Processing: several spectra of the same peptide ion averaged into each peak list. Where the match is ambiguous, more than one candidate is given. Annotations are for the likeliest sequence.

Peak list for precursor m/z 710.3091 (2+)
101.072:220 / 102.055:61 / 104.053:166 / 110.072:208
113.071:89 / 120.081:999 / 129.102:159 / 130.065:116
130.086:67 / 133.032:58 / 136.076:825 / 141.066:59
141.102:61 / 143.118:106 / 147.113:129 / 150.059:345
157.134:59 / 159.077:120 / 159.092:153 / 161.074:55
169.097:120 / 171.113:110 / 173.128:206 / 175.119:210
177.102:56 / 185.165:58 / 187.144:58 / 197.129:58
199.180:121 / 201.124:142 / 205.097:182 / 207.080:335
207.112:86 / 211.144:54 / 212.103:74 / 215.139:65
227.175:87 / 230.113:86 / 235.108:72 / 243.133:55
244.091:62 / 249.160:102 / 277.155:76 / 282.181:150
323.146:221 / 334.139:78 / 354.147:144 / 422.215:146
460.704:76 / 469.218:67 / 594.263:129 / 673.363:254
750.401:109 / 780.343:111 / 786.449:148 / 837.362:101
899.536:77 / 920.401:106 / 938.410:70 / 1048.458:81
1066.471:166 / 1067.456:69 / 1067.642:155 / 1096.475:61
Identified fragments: 120.081 = F immonium | 150.059 = y1 | 207.080 = y2 | 323.146 = b3 | 101.072 = Q immonium | 110.072 = H immonium | 104.053 = M immonium | 1066.471 = b10 | 159.092 = W immonium | 422.215 = b4 | 354.147 = y3 | 594.263 = b6 | 780.343 = b7 | 920.401 = b9-H2O | 837.362 = b8 | 1048.458 = b10-H2O | 460.704 = b9-H2O++ | 938.410 = b9 | 1067.456 = b10 isotope
Shortlist:
- ANHVGDWGTQFGM, 99%
Theoretical neutral mass: 1418.6037 Da
Intensity explained: 42%
Cleavages seen: 9 of 12
Species: Escherichia coli

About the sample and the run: The sample was prepared from Escherichia coli. Fragmentation by HCD.